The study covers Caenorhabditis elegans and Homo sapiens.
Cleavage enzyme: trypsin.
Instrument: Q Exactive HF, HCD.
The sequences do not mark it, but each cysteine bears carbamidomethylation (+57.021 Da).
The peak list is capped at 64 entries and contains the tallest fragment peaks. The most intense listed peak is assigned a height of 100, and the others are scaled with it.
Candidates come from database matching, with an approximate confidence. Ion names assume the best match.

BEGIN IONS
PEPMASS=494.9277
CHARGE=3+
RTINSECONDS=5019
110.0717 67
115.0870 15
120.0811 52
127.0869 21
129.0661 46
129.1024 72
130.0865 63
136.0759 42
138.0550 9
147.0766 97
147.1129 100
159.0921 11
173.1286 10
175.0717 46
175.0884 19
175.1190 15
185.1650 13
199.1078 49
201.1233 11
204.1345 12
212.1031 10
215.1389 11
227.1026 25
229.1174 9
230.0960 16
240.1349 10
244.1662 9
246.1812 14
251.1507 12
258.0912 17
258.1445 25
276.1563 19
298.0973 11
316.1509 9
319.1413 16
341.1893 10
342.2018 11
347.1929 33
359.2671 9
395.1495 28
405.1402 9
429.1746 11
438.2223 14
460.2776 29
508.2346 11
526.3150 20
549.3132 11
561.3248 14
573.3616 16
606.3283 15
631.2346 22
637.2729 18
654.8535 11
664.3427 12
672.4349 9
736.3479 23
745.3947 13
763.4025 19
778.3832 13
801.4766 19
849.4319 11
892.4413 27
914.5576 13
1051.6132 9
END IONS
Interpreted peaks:
mz,ion
147.1129,y1 +K
276.1563,y2 +E
347.1929,y3 +A
460.2776,y4 +L
573.3616,y5 +I
672.4349,y6 +V
801.4766,y7 +E
914.5576,y8 +I
1051.6132,y9 +H
526.3150,y9^2
606.3283,y10^2 +C
654.8535,y11^2 +P
175.0717,b2 +SS
129.1024,y1-H2O
130.0865,y1-NH3
258.1445,y2-H2O
147.0766,a2
201.1233,EV-CO internal
229.1174,EV internal
230.0960,PC-CO internal
251.1507,HI internal
258.0912,PC internal
298.0973,CH internal
342.2018,IEV internal
395.1495,PCH internal
508.2346,PCHI internal
637.2729,PCHIE internal
736.3479,PCHIEV internal
110.0717,imm(H)
Proposed sequence: SSPCHIEVILAEK
Estimated probability: 99%
Modifications: only the fixed ones | Calculated mass: 1481.7548 Da | Protein match: Large ribosomal subunit protein uL22 (rpl-17, Q9BL19) | Position in protein: 143-155 | Protein's organism: Caenorhabditis elegans